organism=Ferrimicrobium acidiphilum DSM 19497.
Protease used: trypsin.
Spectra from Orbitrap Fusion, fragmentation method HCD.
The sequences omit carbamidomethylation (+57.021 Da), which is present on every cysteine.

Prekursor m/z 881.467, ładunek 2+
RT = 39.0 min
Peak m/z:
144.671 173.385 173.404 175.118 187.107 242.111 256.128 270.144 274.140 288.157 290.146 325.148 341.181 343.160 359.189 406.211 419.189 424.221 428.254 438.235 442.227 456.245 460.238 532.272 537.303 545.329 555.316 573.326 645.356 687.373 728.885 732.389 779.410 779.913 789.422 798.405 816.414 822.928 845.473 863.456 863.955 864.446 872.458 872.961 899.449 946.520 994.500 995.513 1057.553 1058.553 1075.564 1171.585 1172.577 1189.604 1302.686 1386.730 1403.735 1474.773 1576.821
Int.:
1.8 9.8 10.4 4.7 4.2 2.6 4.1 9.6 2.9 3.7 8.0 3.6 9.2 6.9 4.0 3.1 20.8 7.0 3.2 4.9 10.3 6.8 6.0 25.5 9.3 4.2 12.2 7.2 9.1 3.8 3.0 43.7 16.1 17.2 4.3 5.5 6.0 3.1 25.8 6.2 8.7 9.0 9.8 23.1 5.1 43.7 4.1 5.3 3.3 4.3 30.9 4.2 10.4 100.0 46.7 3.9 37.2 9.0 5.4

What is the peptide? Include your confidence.
VSTATLNETISIIQ[Deamidated]N[Deamidated]R, 99%

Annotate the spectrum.
175.118,y1
290.146,y2
419.189,y3
532.272,y4
645.356,y5
732.389,y6
845.473,y7
946.520,y8
1075.564,y9
1189.604,y10
1302.686,y11
1403.735,y12
1474.773,y13
187.107,b2
288.157,b3
359.189,b4
460.238,b5
573.326,b6
687.373,b7
816.414,b8
1057.553,y9-H2O
1171.585,y10-H2O
1172.577,y10-NH3
728.885,y13-H2O 2+
779.410,y14-H2O 2+
822.928,y15-H2O 2+
270.144,b3-H2O
341.181,b4-H2O
442.227,b5-H2O
555.316,b6-H2O
798.405,b8-H2O
899.449,b9-H2O
545.329,a6
872.458,prec-H2O 2+
256.128,internal TAT-H2O
274.140,internal TAT
779.913,y14-H2O 2+ isotope
1058.553,y9-H2O isotope